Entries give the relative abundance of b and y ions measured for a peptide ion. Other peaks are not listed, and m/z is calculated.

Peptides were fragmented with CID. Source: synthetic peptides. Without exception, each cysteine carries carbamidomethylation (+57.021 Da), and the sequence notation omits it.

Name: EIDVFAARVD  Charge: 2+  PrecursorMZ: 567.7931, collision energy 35
233.113 14 y2
243.134 6 b2
339.682 7 y6(2+)
358.161 7 b3
389.214 29 y3
446.730 8 y8(2+)
451.740 21 b8(2+)
457.229 19 b4
460.251 33 y4
501.274 100 b9(2+)
503.272 3 y9(2+)
531.289 45 y5
604.298 11 b5
675.335 13 b6
678.357 97 y6
746.372 12 b7
777.425 7 y7
892.452 21 y8
902.473 24 b8
1001.541 5 b9

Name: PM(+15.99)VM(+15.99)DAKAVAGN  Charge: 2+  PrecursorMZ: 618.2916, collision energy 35
190.082 6 y2
245.095 38 b2
261.119 34 y3
280.164 5 y6(2+)
344.164 26 b3
360.188 11 y4
403.183 6 b7(2+)
431.225 10 y5
438.701 11 b8(2+)
488.236 12 b9(2+)
491.199 21 b4
496.247 8 y10(2+)
523.754 4 b10(2+)
552.265 35 b11(2+)
569.765 39 y11(2+)
606.226 48 b5
630.357 55 y7
677.263 64 b6
745.384 19 y8
805.358 21 b7
876.395 15 b8
892.419 20 y9
975.464 100 b9
991.488 54 y10
1046.501 6 b10

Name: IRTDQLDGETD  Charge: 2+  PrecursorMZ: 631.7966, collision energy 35
235.092 28 y2
270.192 6 b2
364.135 1 y3
371.240 2 b3
421.157 3 y4
421.722 1 b7(2+)
450.233 2 b8(2+)
486.267 8 b4
514.754 16 b9(2+)
536.183 13 y5
565.278 100 b10(2+)
614.326 30 b5
649.268 7 y6
727.410 38 b6
777.326 5 y7
842.437 42 b7
899.458 8 b8
993.401 8 y9
1028.501 92 b9
1129.548 1 b10

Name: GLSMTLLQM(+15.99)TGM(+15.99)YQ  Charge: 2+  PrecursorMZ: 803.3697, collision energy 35
310.140 14 y2
389.185 8 b4
457.175 8 y3
490.233 11 b5
514.197 8 y4
603.317 41 b6
615.244 19 y5
716.401 100 b7
762.280 70 y6
844.460 28 b8
890.338 69 y7
991.495 18 b9
1003.422 54 y8
1092.543 20 b10
1116.506 15 y9
1149.564 31 b11
1217.554 18 y10
1296.600 24 b12
1348.595 3 y11
1459.663 27 b13

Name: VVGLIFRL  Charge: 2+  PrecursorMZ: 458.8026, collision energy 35
199.144 29 b2
256.166 8 b3
288.203 5 y2
359.734 2 y6(2+)
369.250 25 b4
393.255 25 b7(2+)
409.268 2 y7(2+)
435.271 38 y3
482.334 20 b5
548.355 54 y4
629.402 2 b6
661.440 4 y5
718.461 100 y6
785.503 6 b7
817.529 2 y7

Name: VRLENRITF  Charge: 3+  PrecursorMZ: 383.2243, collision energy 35
166.086 17 y1
249.655 2 b4(2+)
267.134 6 y2
441.269 23 b7(2+)
446.748 1 y7(2+)
491.793 100 b8(2+)
498.303 1 b4
650.362 1 y5

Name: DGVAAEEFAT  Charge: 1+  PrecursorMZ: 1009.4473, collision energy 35
543.241 3 b6
596.256 2 y5
667.293 1 y6
672.284 14 b7
738.330 3 y7
819.352 51 b8
890.389 100 b9

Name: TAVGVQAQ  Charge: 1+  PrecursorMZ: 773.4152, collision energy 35
329.182 17 b4
346.172 31 y3
428.250 20 b5
445.241 7 y4
502.262 25 y5
556.309 51 b6
601.330 92 y6
627.346 100 b7